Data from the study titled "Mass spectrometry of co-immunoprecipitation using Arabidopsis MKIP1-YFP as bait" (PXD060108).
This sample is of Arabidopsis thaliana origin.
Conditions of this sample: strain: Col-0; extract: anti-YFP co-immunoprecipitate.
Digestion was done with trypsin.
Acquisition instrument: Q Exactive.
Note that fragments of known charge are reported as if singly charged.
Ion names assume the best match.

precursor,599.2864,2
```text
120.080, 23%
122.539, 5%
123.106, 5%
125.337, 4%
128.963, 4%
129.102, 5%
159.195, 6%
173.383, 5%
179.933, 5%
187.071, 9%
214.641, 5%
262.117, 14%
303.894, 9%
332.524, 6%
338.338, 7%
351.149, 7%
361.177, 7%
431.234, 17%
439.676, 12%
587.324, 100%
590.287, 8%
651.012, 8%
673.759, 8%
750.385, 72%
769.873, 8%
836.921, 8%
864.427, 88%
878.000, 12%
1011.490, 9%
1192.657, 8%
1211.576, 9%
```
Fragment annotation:
431.234 y3
587.324 y5
750.385 y6
864.427 y7
1011.490 y8
187.071 b2
262.117 int FN
120.080 imm F
Peptide call: DAFNYGVQQR (0.99)
Modifications: none | Molecular formula: C52H76N16O17 | Calculated mass: 1196.5574 Da | Precursor error: +0.7 ppm | Share of listed intensity explained: 67% | Cleavages seen: 5 of 9 | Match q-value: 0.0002 | Measured neutral mass: 1196.558 Da | Residues whose order the peaks leave open: D1-A2, G6-V7, Q8-R10